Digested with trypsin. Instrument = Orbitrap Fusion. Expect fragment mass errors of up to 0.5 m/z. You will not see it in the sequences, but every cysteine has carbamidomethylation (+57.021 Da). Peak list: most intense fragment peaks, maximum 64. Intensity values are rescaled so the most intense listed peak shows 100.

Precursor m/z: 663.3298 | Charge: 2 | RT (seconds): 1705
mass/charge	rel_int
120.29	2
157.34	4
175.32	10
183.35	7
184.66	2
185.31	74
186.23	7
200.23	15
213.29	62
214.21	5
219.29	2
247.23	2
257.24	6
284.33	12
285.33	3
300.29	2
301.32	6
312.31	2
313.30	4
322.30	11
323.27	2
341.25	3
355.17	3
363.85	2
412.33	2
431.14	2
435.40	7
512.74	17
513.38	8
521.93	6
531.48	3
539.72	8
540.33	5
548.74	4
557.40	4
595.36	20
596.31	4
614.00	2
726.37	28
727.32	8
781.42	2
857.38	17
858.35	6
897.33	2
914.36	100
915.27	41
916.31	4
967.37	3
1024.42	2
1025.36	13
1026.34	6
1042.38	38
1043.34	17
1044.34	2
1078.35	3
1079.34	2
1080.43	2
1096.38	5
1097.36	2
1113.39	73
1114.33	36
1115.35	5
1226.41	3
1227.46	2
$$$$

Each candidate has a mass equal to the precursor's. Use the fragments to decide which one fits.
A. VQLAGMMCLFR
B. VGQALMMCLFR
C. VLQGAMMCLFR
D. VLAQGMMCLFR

D, VLAQGMMCLFR. Ion types: b and y; matched: 12 for A, 11 for B, 13 for C and 17 for D.

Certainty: almost certain
Peaks accounted for:
175.32	y1
185.31	a2
213.29	b2
284.33	b3
322.30	y2
363.85	y5++
412.33	b4
435.40	y3
521.93	y8++
557.40	y9++
595.36	y4
596.31	y4 isotope
726.37	y5
727.32	y5 isotope
857.38	y6
858.35	y6 isotope
914.36	y7
915.27	y7 isotope
1025.36	y8-NH3
1026.34	y8-NH3 isotope
1042.38	y8
1043.34	y8 isotope
1113.39	y9
1114.33	y9 isotope